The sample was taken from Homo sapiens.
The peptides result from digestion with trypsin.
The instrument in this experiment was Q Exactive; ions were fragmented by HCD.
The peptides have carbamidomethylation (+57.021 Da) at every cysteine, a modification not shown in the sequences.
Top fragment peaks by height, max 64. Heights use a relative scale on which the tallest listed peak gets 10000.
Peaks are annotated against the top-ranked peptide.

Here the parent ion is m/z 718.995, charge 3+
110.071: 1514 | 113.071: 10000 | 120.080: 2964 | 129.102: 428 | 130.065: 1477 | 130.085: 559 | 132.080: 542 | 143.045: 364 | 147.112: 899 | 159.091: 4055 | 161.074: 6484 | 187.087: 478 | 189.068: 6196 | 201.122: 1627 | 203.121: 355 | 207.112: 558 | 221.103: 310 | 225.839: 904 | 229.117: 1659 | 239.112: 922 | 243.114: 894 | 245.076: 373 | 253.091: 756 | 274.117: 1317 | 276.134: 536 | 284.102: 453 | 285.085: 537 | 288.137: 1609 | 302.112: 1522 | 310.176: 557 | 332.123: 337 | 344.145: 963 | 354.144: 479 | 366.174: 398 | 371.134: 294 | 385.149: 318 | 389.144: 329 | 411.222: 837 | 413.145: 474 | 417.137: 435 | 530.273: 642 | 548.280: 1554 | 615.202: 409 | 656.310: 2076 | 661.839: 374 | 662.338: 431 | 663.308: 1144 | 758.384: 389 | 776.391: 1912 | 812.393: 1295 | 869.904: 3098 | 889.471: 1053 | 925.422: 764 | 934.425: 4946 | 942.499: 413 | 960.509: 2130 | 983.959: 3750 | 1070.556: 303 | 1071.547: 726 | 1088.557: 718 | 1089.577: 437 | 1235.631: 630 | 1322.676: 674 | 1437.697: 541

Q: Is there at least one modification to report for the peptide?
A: No.

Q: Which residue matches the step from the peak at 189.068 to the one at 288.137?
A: The observed gap, 99.069, agrees with the residue mass of valine (V), 99.068.

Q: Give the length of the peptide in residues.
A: Its length is 18 residues.

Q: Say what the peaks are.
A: 147.112 y1 +K | 310.176 y2 +Y | 411.222 y3 +T | 548.280 y4 +H | 663.308 y5 +D | 776.391 y6 +L | 889.471 y7 +I | 960.509 y8 +A | 1235.631 y10 +FQ | 1322.676 y11 +S | 661.839 y11^2 | 1437.697 y12 +D | 812.393 y13^2 +W | 869.904 y14^2 +D | 934.425 y15^2 +E | 983.959 y16^2 +V | 656.310 y16^3 | 189.068 b2 +GM | 288.137 b3 +V | 129.102 y1-H2O | 130.085 y1-NH3 | 530.273 y4-H2O | 758.384 y6-H2O | 942.499 y8-H2O | 1070.556 y9-H2O | 1071.547 y9-NH3 | 925.422 y15-H2O^2 | 161.074 a2 | 201.122 int VE-CO | 221.103 int HT-H2O | 229.117 int VE | 239.112 int HT | 245.076 int ED | 253.091 int DH | 274.117 int DW-CO | 276.134 int FQ | 302.112 int DW | 344.145 int VED | 366.174 int LDH | 371.134 int WDS-H2O | 389.144 int WDS | 417.137 int DWD | 110.071 imm H | 120.080 imm F | 159.091 imm W | 662.338 y11^2+i

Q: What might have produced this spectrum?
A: GMVEDWDSFQAILDHTYK, 99%